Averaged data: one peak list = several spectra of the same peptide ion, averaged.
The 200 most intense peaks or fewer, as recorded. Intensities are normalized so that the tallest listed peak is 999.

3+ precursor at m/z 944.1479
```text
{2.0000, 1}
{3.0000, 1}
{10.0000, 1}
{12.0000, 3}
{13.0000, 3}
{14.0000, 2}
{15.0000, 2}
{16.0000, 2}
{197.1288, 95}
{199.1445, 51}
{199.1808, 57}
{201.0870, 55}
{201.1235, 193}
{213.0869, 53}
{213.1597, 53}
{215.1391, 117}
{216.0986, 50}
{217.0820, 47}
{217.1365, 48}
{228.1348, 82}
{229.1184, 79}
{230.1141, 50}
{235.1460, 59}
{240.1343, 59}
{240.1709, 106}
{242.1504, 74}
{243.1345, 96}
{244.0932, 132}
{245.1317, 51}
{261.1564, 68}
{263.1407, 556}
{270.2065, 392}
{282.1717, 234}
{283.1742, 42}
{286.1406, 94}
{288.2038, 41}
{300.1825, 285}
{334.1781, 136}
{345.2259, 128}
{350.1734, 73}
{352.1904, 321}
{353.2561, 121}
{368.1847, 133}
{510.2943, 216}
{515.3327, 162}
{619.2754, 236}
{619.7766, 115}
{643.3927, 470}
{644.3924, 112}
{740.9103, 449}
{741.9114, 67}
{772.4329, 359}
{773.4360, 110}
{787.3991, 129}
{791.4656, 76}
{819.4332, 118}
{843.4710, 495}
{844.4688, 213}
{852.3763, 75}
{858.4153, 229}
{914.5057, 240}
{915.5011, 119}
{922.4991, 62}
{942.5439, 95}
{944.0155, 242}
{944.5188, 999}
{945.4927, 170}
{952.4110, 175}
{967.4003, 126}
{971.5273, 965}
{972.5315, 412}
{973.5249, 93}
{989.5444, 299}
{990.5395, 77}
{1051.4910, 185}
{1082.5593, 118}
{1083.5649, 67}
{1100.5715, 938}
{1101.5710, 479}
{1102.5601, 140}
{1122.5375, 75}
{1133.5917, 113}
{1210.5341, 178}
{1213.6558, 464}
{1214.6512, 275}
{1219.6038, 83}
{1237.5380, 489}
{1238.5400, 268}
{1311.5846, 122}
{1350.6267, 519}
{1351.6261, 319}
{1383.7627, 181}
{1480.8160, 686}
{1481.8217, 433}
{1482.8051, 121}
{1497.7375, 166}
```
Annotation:
971.53  y11
1100.57  y12
1480.82  y16
1350.63  b12
843.47  y9
1237.54  b11
1101.57  y12 13C
643.39  y7
1213.66  y13
740.91  y16++
1481.82  y16 13C
972.53  y11 13C
772.43  y8
1351.63  b12 13C
1214.65  y13 13C
1238.54  b11 13C
914.51  y10
619.28  b11++
510.29  internal PGLIE
844.47  y9 13C
201.12  internal DI-CO
1383.76  y15
952.41  b8
515.33  y5
1102.56  y12 13C2
334.18  internal SFV
345.23  y3
1482.81  y16 13C2
915.50  y10 13C
1082.56  y12-H2O
215.14  internal IE-CO
619.78  b11++ 13C
644.39  y7 13C
773.44  y8 13C
243.13  internal IE
286.14  internal VAD
973.52  y11 13C2
228.13  internal GLG
229.12  internal DI
242.15  internal AGL
1083.56  y12-H2O 13C
201.09  internal AE
199.14  internal VV
288.20  y2
Interpretation: MDN[Deamidated]EKSFVVADIPGLIEGAAEGAGLGIR
Probability: 99%
Modifications: deamidation on N3 | Chemical formula: C123H200N32O42S | Theoretical neutral mass: 2829.4219 Da | Protein match: GTPase ObgE/CgtA (obgE, P42641) | Species: Escherichia coli | Residues the ladder does not order: M1-V8, V9-D11, G14-L15, G22-A23, G24-L25, I27-R28

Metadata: The origin of the sample is Escherichia coli. Frag. method: HCD.